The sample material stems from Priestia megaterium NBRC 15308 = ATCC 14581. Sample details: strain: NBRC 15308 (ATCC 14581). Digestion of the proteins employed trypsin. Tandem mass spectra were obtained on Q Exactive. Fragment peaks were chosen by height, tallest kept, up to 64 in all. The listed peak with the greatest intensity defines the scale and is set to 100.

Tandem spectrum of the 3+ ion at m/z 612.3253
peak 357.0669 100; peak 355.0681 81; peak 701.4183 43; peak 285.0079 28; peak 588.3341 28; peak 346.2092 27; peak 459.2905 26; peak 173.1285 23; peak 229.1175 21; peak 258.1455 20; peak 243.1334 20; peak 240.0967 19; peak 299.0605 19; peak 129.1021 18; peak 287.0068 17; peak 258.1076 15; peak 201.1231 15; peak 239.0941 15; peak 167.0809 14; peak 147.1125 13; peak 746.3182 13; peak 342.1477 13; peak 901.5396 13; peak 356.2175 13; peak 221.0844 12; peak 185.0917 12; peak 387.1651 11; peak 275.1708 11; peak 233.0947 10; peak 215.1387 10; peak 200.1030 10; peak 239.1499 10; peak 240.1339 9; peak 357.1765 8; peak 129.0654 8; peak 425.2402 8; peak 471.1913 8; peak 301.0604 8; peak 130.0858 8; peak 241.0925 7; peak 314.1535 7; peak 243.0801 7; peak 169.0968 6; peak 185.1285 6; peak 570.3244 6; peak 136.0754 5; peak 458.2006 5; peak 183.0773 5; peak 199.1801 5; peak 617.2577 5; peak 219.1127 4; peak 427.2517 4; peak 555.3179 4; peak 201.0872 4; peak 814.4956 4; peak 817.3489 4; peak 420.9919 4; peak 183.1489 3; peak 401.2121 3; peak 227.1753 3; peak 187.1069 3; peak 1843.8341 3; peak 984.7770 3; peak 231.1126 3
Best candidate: EMVEQFAVSILEIAQK
Assignment confidence: 0.99
Formula: C82H135N19O26S
Calculated mass: 1833.9546 Da
Bond coverage: 9 of 15
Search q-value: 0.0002
Source protein: Type 2 lantibiotic biosynthesis LanM family protein (lanM, A0A0B6B0E3)
Protein's organism: Priestia megaterium
Neutral mass: 1833.954 Da
Residues the ladder does not order: E1-Q5, F6-V8
Annotated peaks: y1-H2O = 129.1021, y1-NH3 = 130.0858, y1 = 147.1125, a2 = 233.0947, b2-H2O = 243.0801, y2-NH3 = 258.1455, y2 = 275.1708, b3-H2O = 342.1477, y3 = 346.2092, int(ILE) = 356.2175, int(VEQ) = 357.1765, int(LEIA) = 427.2517, y4 = 459.2905, b4-H2O = 471.1913, y5-H2O = 570.3244, y5 = 588.3341, b5 = 617.2577, y6 = 701.4183, b6-H2O = 746.3182, y7 = 814.4956, b7-H2O = 817.3489, y8 = 901.5396